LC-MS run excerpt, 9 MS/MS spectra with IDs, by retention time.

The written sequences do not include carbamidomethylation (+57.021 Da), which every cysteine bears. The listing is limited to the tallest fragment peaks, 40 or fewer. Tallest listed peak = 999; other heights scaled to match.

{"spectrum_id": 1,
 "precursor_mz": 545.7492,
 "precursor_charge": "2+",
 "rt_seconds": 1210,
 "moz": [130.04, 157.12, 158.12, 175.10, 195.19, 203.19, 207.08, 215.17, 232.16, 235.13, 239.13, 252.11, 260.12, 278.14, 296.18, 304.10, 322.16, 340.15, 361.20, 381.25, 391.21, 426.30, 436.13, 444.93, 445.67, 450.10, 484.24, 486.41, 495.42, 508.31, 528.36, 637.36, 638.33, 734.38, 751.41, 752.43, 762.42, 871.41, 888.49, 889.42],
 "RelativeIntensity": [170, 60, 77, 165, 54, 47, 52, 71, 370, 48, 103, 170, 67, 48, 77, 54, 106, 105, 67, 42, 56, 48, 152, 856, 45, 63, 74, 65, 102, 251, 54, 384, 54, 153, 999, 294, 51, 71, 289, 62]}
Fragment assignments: 157.12 = y(1)-H2O+, 158.12 = y(1)-NH3+, 175.10 = a(2)+ or y(1)+, 203.19 = b(2)+, 215.17 = y(2)-NH3+, 232.16 = y(2)+, 322.16 = b(3)-H2O+, 340.15 = b(3)+, 361.20 = y(3)+, 426.30 = a(4)+, 436.13 = b(4)-H2O+, 444.93 = y(7)++, 495.42 = y(8)++, 508.31 = y(4)+, 637.36 = y(5)+, 638.33 = y(5)+ M+1, 734.38 = y(6)-NH3+, 751.41 = y(6)+, 752.43 = y(6)+ M+1, 871.41 = y(7)-NH3+, 888.49 = y(7)+, 889.42 = y(7)+ M+1
First choice: TTHNEFEGR (high)
PTMs: none
Chemical formula: C45H67N15O17
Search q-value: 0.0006
Observed mass: 1089.484 Da

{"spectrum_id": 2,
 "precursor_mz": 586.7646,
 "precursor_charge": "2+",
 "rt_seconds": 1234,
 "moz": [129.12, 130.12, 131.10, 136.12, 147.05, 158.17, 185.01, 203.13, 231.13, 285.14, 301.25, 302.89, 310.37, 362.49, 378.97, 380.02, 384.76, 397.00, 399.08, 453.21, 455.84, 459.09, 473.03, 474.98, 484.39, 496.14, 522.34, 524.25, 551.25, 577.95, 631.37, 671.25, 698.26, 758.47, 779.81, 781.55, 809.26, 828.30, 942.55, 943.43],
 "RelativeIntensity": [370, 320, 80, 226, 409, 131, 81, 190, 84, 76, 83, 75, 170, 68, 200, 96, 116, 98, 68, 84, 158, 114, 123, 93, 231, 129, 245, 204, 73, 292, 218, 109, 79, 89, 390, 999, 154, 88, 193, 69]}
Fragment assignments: 129.12 = y(1)-H2O+, 136.12 = Y immonium, 147.05 = y(1)+, 203.13 = a(2)+, 231.13 = b(2)+, 310.37 = y(2)+, 384.76 = y(6)++, 484.39 = y(4)+, 522.34 = y(9)++, 524.25 = b(5)-H2O+, 577.95 = precursor-H2O++, 631.37 = y(5)+, 671.25 = b(6)-H2O+, 758.47 = b(7)-H2O+, 942.55 = y(8)+, 943.43 = y(8)+ M+1
First choice: ETSSHFSSYK (high)
PTMs: none
Chemical formula: C51H73N13O19
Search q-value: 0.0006
Observed mass: 1171.515 Da

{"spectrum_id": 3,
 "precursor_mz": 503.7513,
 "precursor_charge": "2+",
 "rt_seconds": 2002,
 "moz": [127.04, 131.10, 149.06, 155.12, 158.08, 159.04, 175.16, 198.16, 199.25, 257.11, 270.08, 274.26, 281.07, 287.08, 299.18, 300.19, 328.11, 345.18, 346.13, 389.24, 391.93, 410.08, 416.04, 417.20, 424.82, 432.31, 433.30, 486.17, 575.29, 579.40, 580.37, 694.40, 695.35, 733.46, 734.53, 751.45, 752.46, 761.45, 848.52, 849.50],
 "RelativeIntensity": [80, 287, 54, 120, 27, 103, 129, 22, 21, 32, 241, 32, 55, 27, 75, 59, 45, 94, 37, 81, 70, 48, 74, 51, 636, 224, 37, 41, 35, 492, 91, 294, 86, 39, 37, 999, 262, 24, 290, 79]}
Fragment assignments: 131.10 = a(2)+, 158.08 = y(1)-NH3+, 159.04 = b(2)+, 175.16 = y(1)+, 257.11 = y(2)-NH3+, 274.26 = y(2)+, 345.18 = y(3)+, 424.82 = y(8)++, 432.31 = y(4)+, 433.30 = y(4)+ M+1, 575.29 = b(6)+, 579.40 = y(5)+, 580.37 = y(5)+ M+1, 694.40 = y(6)+, 695.35 = y(6)+ M+1, 751.45 = y(7)+, 752.46 = y(7)+ M+1, 848.52 = y(8)+, 849.50 = y(8)+ M+1
First choice: SAPGDFSAVR (high)
PTMs: none
Chemical formula: C43H67N13O15
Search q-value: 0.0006
Observed mass: 1005.488 Da

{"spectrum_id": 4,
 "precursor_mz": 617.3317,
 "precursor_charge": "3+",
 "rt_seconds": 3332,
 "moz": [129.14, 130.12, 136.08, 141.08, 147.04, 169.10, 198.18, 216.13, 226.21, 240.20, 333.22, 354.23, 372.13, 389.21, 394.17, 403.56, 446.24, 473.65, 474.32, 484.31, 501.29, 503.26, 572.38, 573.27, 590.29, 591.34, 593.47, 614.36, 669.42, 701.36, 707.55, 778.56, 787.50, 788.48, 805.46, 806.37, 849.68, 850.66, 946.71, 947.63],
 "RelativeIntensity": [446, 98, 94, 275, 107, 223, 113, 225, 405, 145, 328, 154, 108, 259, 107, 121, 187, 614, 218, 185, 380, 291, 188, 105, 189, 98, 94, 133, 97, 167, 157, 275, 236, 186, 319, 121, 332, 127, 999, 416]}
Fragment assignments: 129.14 = y(1)-H2O+, 136.08 = Y immonium, 147.04 = y(1)+, 198.18 = b(2)-H2O+, 216.13 = b(2)+, 333.22 = y(3)+, 403.56 = b(7)++, 446.24 = y(4)+, 473.65 = y(9)++, 501.29 = b(9)++, 572.38 = b(11)++, 593.47 = y(5)+, 701.36 = b(6)-NH3+, 707.55 = y(6)+, 778.56 = y(7)+, 787.50 = b(7)-H2O+, 805.46 = b(7)+, 806.37 = b(7)+ M+1, 849.68 = y(8)+, 850.66 = y(8)+ M+1, 946.71 = y(9)+, 947.63 = y(9)+ M+1
First choice: SKPQYNSVPAANFISVK (high)
PTMs: none
Chemical formula: C84H132N22O25
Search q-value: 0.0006
Observed mass: 1848.973 Da

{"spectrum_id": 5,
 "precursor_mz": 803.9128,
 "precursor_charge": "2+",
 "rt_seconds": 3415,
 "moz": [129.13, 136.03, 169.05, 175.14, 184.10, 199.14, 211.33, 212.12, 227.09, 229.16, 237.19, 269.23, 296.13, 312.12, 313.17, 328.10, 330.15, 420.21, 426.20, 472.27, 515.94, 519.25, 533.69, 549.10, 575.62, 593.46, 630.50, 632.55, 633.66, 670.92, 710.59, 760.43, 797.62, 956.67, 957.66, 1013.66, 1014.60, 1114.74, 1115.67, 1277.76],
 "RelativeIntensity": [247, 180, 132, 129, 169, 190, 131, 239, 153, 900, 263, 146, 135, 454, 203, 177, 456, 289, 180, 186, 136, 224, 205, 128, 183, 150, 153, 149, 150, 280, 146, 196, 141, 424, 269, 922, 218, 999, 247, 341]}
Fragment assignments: 136.03 = Y immonium, 175.14 = y(1)+, 211.33 = b(2)-H2O+, 212.12 = b(2)-NH3+, 229.16 = b(2)+, 312.12 = b(3)-H2O+, 330.15 = b(3)+, 420.21 = y(4)+, 519.25 = y(5)+, 549.10 = y(11)-H2O++, 630.50 = y(12)-H2O++, 632.55 = y(6)+, 760.43 = y(7)+, 956.67 = y(9)+, 957.66 = y(9)+ M+1, 1013.66 = y(10)+, 1014.60 = y(10)+ M+1, 1114.74 = y(11)+, 1115.67 = y(11)+ M+1, 1277.76 = y(12)+
First choice: NNTYTGPVQIVTGSR (high)
PTMs: none
Chemical formula: C68H111N21O24
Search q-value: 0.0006
Observed mass: 1605.811 Da

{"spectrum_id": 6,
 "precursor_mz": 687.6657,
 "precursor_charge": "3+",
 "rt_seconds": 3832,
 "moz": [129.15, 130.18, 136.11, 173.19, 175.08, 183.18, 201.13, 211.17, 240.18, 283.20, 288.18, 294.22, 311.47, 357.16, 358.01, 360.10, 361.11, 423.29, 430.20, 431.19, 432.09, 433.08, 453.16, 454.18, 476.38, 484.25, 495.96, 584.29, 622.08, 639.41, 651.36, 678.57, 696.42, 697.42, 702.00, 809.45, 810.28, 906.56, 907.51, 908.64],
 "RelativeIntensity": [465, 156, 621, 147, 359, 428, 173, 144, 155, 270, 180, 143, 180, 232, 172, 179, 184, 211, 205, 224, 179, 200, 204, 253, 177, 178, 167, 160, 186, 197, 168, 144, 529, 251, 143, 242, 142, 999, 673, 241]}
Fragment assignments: 129.15 = b(2)++, 136.11 = Y immonium, 175.08 = y(1)+, 240.18 = b(2)-NH3+, 453.16 = y(3)+, 639.41 = y(4)+, 696.42 = y(5)+, 697.42 = y(5)+ M+1, 809.45 = y(6)+, 810.28 = y(6)+ M+1, 906.56 = y(7)+, 907.51 = y(7)+ M+1
First choice: QKYFGNGSTATPIGWYDR (fairly high)
PTMs: none
Chemical formula: C94H133N25O28
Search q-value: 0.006
Observed mass: 2059.975 Da

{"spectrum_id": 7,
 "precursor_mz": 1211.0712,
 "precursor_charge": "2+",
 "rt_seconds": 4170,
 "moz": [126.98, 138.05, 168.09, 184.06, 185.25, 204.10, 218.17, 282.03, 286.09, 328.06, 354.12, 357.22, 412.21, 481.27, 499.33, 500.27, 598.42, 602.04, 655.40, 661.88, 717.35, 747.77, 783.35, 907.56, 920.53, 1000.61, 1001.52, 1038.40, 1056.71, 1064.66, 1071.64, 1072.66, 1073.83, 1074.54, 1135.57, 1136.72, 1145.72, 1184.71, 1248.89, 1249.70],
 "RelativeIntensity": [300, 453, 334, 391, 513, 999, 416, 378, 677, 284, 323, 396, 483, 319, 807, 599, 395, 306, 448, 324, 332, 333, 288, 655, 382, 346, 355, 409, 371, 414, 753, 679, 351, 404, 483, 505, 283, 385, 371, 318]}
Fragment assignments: 185.25 = a(2)+, 218.17 = y(2)+, 412.21 = y(4)+, 499.33 = y(5)+, 598.42 = y(6)+, 1064.66 = y(10)+, 1074.54 = b(12)+, 1135.57 = y(11)+, 1145.72 = a(13)+
First choice: VLGDDGSGTNSAVIAGM(ox)DFVSGHAK (fairly high)
PTMs: oxidation on M17
Chemical formula: C101H161N29O38S
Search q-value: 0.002
Observed mass: 2420.128 Da

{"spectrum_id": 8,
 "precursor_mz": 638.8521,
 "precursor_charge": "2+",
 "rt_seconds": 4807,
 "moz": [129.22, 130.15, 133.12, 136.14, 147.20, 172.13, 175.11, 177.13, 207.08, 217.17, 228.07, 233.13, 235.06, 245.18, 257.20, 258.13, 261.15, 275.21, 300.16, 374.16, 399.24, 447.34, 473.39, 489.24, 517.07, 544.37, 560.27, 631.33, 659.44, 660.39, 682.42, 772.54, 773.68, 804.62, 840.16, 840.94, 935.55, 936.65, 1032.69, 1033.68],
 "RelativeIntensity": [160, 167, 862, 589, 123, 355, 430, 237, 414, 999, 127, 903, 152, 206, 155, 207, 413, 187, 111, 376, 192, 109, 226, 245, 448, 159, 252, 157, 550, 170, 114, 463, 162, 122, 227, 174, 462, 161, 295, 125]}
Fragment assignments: 129.22 = y(1)-H2O+, 130.15 = y(1)-NH3+, 136.14 = Y immonium, 147.20 = y(1)+, 217.17 = a(2)+, 245.18 = b(2)+, 257.20 = y(2)-H2O+, 258.13 = y(2)-NH3+, 275.21 = y(2)+, 374.16 = y(3)+, 473.39 = y(4)+, 517.07 = y(9)++, 544.37 = y(5)+, 659.44 = y(6)+, 660.39 = y(6)+ M+1, 772.54 = y(7)+, 773.68 = y(7)+ M+1, 935.55 = y(8)+, 936.65 = y(8)+ M+1, 1032.69 = y(9)+, 1033.68 = y(9)+ M+1
First choice: MLPYLDAVVQK (high)
PTMs: none
Chemical formula: C59H97N13O16S
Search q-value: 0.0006
Observed mass: 1275.690 Da

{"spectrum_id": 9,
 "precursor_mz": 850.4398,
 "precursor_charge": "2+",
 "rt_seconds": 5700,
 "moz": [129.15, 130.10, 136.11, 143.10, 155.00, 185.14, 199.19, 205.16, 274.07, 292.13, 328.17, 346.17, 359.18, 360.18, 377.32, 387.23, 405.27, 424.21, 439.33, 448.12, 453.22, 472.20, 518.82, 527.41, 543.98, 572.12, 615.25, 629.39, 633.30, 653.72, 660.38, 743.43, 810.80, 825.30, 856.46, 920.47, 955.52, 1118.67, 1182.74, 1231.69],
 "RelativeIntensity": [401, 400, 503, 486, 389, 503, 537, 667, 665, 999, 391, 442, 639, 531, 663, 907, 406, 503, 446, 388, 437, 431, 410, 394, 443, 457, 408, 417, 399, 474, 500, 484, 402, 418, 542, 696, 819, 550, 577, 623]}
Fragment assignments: 129.15 = y(1)-H2O+, 136.11 = Y immonium, 205.16 = b(2)+, 274.07 = b(3)-H2O+, 292.13 = b(3)+, 387.23 = b(4)-H2O+, 405.27 = b(4)+, 920.47 = y(8)+, 1182.74 = y(10)+
First choice: FGSIIYVINNM(ox)LGDK (fairly high)
PTMs: oxidation on M11
Chemical formula: C77H122N18O23S
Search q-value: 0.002
Observed mass: 1698.865 Da

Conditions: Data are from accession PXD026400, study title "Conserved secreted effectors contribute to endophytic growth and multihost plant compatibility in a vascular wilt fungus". Biological source: Fusarium oxysporum f. sp. lycopersici 4287. Sample conditions: strain: 4287; extract: secreted proteins, 3 kDa cutoff concentrate, in-gel trypsin digest. The peptides come from proteins digested with trypsin. The peptides were measured on LTQ Orbitrap Elite. Fragment tolerance: 0.5 m/z.